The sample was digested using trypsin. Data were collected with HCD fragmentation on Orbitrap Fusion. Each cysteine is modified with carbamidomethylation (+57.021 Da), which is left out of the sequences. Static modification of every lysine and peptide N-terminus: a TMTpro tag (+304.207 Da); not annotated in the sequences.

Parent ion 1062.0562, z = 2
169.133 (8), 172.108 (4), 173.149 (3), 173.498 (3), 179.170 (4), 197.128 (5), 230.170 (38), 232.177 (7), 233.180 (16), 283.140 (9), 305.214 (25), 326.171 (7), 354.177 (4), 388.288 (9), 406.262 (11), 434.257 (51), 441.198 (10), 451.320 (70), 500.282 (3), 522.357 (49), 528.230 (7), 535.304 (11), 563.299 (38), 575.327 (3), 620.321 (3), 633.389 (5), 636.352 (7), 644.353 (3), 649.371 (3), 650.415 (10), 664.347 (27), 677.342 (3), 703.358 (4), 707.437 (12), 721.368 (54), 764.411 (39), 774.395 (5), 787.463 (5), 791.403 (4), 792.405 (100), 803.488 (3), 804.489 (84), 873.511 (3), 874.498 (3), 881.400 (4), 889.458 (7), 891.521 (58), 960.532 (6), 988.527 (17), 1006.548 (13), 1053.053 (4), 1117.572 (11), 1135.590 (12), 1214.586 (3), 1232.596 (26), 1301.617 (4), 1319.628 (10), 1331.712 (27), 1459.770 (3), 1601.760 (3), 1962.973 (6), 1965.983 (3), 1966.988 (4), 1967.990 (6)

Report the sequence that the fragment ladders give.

Neutral precursor mass: 2122.098 Da, from m/z 1062.0562 at charge 2+.

y ions: C-terminus first, starting mass water plus a proton (19.018):
y1 451.320: +432.302 = K(+304.21)
y2 522.357: +71.037 = A
y3 650.415: +128.058 = Q
y4 707.437: +57.022 = G
y5 804.489: +97.052 = P
y6 891.521: +87.032 = S
y7 1006.548: +115.027 = D
y8 1135.590: +129.042 = E
y10 1331.712: +196.122 = a mass that would fit P + V
y? 1459.770: +128.058 = a mass that would fit Q, or A + G
From the final y ion to the full peptide (MH+): 663.34 = a stretch that the mass alone does not identify

b ladder, read from the N-terminal end, beginning with a proton (1.007):
b1 434.257: +433.250 = E with the terminal +304.21
b2 563.299: +129.042 = E
b3 664.347: +101.048 = T
b4 721.368: +57.021 = G
b5 792.405: +71.037 = A
b6 889.458: +97.053 = P
b7 988.527: +99.069 = V
b8 1117.572: +129.045 = E
b9 1232.596: +115.024 = D
b10 1319.628: +87.032 = S
b? 1601.760: +282.132 = a stretch that the mass alone does not identify
MH+ less water exceeds the last b ion by 503.33, corresponding to a mass that would fit A + K(+304.21)

The peptide comes out as EETGAPVEDSPGQAK, calculated mass 2122.104 Da.

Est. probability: 99%
Assignments:
- y1, 451.320
- y2, 522.357
- y3, 650.415
- y4, 707.437
- y5, 804.489
- y6, 891.521
- y7, 1006.548
- y8, 1135.590
- y10, 1331.712
- y12, 1459.770
- b1, 434.257
- b2, 563.299
- b3, 664.347
- b4, 721.368
- b5, 792.405
- b6, 889.458
- b7, 988.527
- b8, 1117.572
- b9, 1232.596
- b10, 1319.628
- b13, 1601.760
- y3-17, 633.389
- y5-17, 787.463
- y6-18, 873.511
- y6-17, 874.498
- b4-18, 703.358
- b5-18, 774.395
- b9-18, 1214.586
- b10-18, 1301.617
- a1, 406.262
- a2, 535.304
- a3, 636.352
- a5, 764.411
- a7, 960.532
- parent-18(2+), 1053.053
- int. PV-28, 169.133
- int. PV, 197.128
- int. PGQ, 283.140
- int. PVE, 326.171
- int. PGQA, 354.177
- int. PVED, 441.198
- int. PVEDS, 528.230
- cleaved tag, 305.214